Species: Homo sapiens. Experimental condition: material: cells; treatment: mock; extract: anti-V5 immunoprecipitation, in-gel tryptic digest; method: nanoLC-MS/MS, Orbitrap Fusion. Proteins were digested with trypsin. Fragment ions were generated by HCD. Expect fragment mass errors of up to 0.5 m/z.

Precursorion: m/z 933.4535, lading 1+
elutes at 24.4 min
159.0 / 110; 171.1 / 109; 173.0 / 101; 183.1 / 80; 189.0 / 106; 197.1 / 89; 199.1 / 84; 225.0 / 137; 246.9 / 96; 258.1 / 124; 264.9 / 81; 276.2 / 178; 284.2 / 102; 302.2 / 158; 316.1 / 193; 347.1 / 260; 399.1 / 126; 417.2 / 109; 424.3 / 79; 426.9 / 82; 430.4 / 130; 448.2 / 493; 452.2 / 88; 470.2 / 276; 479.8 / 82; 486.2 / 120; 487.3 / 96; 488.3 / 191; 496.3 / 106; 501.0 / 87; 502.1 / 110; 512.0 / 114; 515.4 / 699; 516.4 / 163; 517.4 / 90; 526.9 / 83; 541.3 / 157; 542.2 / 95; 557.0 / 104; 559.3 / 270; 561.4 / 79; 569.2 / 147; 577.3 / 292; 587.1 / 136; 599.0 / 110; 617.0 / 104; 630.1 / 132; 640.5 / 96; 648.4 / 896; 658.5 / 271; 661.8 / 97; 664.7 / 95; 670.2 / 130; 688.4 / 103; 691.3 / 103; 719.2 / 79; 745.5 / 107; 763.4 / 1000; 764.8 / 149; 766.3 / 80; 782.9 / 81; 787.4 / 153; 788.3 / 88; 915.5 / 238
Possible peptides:
* AVDAETAEK	99%
Mods: none
Formula: C38H64N10O17
Error: +1.2 ppm
Share of listed intensity explained: 38%
Cleavages seen: 6 of 8
Protein match: Immunoglobulin G-binding protein G (spg, P06654)
Protein positions: 316-324
Explained peaks:
159.0 / 110 (?); 171.1 / 109 (b2); 173.0 / 101 (?); 183.1 / 80 (?); 189.0 / 106 (?); 197.1 / 89 (?); 199.1 / 84 (?); 225.0 / 137 (?); 246.9 / 96 (?); 258.1 / 124 (a3 or y2-18); 264.9 / 81 (?); 276.2 / 178 (y2); 284.2 / 102 (?); 302.2 / 158 (?); 316.1 / 193 (?); 347.1 / 260 (?); 399.1 / 126 (?); 417.2 / 109 (?); 424.3 / 79 (?); 426.9 / 82 (?); 430.4 / 130 (?); 448.2 / 493 (y4); 452.2 / 88 (?); 470.2 / 276 (?); 479.8 / 82 (?); 486.2 / 120 (b5); 487.3 / 96 (?); 488.3 / 191 (?); 496.3 / 106 (?); 501.0 / 87 (?); 502.1 / 110 (?); 512.0 / 114 (?); 515.4 / 699 (?); 516.4 / 163 (?); 517.4 / 90 (?); 526.9 / 83 (?); 541.3 / 157 (?); 542.2 / 95 (?); 557.0 / 104 (?); 559.3 / 270 (a6 or y5-18); 561.4 / 79 (?); 569.2 / 147 (b6-18); 577.3 / 292 (y5); 587.1 / 136 (?); 599.0 / 110 (?); 617.0 / 104 (?); 630.1 / 132 (?); 640.5 / 96 (?); 648.4 / 896 (y6); 658.5 / 271 (?); 661.8 / 97 (?); 664.7 / 95 (?); 670.2 / 130 (?); 688.4 / 103 (?); 691.3 / 103 (?); 719.2 / 79 (?); 745.5 / 107 (?); 763.4 / 1000 (y7); 764.8 / 149 (?); 766.3 / 80 (?); 782.9 / 81 (?); 787.4 / 153 (b8); 788.3 / 88 (b8 iso1); 915.5 / 238 (p-18)